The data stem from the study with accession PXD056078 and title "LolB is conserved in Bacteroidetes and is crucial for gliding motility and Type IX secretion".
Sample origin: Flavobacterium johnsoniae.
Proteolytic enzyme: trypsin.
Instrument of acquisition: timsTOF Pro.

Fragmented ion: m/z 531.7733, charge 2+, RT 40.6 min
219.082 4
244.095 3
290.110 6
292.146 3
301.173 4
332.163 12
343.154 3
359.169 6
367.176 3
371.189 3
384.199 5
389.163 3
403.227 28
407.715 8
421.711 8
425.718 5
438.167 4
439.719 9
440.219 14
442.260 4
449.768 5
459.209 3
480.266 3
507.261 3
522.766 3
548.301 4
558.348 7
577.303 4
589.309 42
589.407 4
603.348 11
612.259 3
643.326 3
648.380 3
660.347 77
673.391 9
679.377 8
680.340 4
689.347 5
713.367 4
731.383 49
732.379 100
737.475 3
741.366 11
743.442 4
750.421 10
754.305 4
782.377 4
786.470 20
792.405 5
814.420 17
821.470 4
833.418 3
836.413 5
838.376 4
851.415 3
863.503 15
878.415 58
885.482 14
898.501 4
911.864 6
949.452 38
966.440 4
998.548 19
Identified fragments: 403.227 -> y3 +LDR | 589.309 -> y4 +W | 660.347 -> y5 +A | 731.383 -> y6 +A | 878.415 -> y7 +M(ox) | 439.719 -> y7++ | 949.452 -> y8 +A | 332.163 -> b3 +LAM(ox) | 643.326 -> y5-NH3 | 713.367 -> y6-H2O | 814.420 -> y7-CH4SO | 407.715 -> y7-CH4SO++ | 522.766 -> prec-H2O++
Suggested sequence: LAM(ox)AAWLDR
Assignment confidence: very high, 99%
Formula: C47H75N13O13S
Monoisotopic mass: 1061.5328 Da
Mass error: -0.7 ppm
Explained intensity: 47%
Bonds covered: 6 of 8
Organism: Flavobacterium johnsoniae
Order taken from the database: L7-R9